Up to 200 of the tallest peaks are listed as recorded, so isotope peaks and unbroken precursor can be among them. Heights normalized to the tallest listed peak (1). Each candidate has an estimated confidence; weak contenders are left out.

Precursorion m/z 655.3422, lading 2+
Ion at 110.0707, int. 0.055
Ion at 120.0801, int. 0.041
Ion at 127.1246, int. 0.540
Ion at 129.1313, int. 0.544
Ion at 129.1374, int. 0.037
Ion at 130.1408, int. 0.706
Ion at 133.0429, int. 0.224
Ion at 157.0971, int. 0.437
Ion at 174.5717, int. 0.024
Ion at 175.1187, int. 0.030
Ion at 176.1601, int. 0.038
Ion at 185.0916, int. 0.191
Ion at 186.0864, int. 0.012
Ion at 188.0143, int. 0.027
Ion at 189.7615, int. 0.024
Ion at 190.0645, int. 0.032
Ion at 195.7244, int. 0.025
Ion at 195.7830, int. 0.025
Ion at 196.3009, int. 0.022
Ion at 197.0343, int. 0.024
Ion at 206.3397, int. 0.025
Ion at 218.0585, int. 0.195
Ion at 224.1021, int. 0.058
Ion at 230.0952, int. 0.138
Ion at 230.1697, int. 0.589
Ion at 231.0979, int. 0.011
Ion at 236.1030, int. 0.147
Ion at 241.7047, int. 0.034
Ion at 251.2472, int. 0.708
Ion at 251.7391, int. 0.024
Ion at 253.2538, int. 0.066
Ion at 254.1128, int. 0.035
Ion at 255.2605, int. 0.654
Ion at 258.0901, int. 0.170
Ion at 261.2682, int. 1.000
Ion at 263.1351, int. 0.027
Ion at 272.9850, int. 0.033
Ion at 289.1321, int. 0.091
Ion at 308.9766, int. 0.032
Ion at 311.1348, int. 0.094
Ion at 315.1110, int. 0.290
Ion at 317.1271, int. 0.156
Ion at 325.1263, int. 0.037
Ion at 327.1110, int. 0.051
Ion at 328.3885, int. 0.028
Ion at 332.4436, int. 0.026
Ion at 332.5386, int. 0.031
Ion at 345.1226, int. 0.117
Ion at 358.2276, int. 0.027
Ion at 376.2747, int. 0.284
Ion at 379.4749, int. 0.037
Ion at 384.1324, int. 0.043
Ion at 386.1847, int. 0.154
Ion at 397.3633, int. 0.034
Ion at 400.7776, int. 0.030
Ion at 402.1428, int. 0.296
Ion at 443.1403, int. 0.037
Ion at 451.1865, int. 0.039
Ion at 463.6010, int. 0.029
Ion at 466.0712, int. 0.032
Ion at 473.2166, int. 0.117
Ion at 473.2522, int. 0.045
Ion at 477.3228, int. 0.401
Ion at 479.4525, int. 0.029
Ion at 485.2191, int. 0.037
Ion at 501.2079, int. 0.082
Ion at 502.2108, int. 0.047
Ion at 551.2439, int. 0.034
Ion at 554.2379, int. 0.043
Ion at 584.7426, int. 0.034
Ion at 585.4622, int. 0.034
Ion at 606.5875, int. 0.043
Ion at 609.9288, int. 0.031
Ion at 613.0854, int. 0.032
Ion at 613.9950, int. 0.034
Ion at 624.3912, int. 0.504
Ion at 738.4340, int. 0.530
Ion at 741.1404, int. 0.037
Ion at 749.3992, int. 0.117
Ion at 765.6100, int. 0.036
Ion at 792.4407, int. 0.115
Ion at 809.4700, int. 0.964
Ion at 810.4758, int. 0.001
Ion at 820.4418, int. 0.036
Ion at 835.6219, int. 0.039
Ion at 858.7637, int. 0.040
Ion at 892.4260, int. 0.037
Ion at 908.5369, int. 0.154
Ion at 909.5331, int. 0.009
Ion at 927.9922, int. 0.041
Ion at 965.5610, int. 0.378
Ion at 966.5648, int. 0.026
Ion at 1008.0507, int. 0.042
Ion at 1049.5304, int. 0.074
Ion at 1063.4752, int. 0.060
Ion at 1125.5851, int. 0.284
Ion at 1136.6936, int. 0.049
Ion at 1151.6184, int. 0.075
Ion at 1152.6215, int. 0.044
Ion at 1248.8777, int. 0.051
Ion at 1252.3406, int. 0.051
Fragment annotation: y5 = 809.4700; tag reporter = 130.1408; tag ion = 230.1697; tag reporter = 129.1313; tag reporter = 127.1246; y4 = 738.4340; y3 = 624.3912; a2 = 157.0971; y2 = 477.3228; y7 = 965.5610; b4 = 402.1428; int(PC(cam)G) = 315.1110; y8 = 1125.5851; y1 = 376.2747; Imm-C(cam) = 133.0429; int(C(cam)G) = 218.0585; b2 = 185.0916; int(PC(cam)) = 258.0901; a3 = 317.1271; y6 = 908.5369; int(PC(cam)-CO) = 230.0952; b3 = 345.1226; a5 = 473.2166; y5-NH3 = 792.4407; b5 = 501.2079; b3-H2O = 327.1110; b5 iso1 = 502.2108; b4-H2O = 384.1324; b6-H2O = 554.2379; Imm-F = 120.0801; int(PC(cam)GVA) = 485.2191; tag reporter = 129.1374; int(C(cam)G-CO) = 190.0645; y7 iso1 = 966.5648; int(AN) = 186.0864; int(PC(cam)-CO) iso1 = 231.0979; y6 iso1 = 909.5331; y5 iso1 = 810.4758
ID: SPC(cam)GVANFTK(tmt) (prob. 99%)
Modified residues: carbamidomethylation on C3 and a TMT 6/10/11-plex tag on K10; Calculated mass: 1308.6699 Da; Explained intensity: 64%; Bonds covered: 8 of 9; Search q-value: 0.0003; Protein: Small ribosomal subunit protein eS19 (MGAL_10B044516, A0A8B6HL62); Location: 67-76; Residues the ladder does not order: S1-P2

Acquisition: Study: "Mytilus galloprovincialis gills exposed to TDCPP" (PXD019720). The sample was taken from Mytilus galloprovincialis. Sample details: run type: fraction series; material: gills; mixed conditions: control, solvent control (acetone) and TDCPP 10 µg/L at 7 and 28 days; extract: high pH reversed-phase peptide fraction; fraction: fraction 4. The sample was digested using trypsin. Instrument for these spectra: LTQ Orbitrap Elite.